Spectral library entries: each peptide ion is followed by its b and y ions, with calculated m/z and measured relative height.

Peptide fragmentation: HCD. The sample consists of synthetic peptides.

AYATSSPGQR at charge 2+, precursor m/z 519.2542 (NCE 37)
175.119	12	y1
235.108	78	b2
272.646	1	y5²⁺
303.178	1	y2
306.145	12	b3
360.199	4	y3
366.685	1	y7²⁺
407.193	3	b4
457.252	50	y4
544.284	29	y5
631.316	60	y6
732.363	71	y7
803.401	100	y8
966.464	1	y9

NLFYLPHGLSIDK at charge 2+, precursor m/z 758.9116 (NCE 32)
147.113	9	y1
228.134	44	b2
262.140	10	y2
375.203	72	b3
385.214	4	y7²⁺
433.740	6	y8²⁺
462.256	7	y4
490.282	3	y9²⁺
538.266	12	b4
571.814	2	y10²⁺
575.340	3	y5
632.361	21	y6
645.348	8	y11²⁺
651.350	2	b5
701.890	2	y12²⁺
769.420	13	y7
866.473	100	y8
942.483	1	b8
979.557	22	y9
1055.567	1	b9
1142.599	32	b10
1142.620	32	y10
1289.689	19	y11
1370.710	1	b12

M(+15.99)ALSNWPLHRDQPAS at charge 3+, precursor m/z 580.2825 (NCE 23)
106.050	1	y1
177.087	2	y2
219.080	34	b2
274.140	14	y3
332.164	23	b3
402.198	2	y4
405.696	4	y7²⁺
419.196	2	b4
462.238	1	y8²⁺
510.765	18	y9²⁺
533.239	2	b5
603.804	14	y10²⁺
660.826	13	y11²⁺
669.325	2	b11²⁺
673.326	4	y6
704.342	96	y12²⁺
719.318	3	b6
733.354	12	b12²⁺
760.884	100	y13²⁺
796.402	29	y14²⁺
810.385	10	y7
817.399	4	b14²⁺
923.469	4	y8
1020.522	13	y9
1206.601	1	y10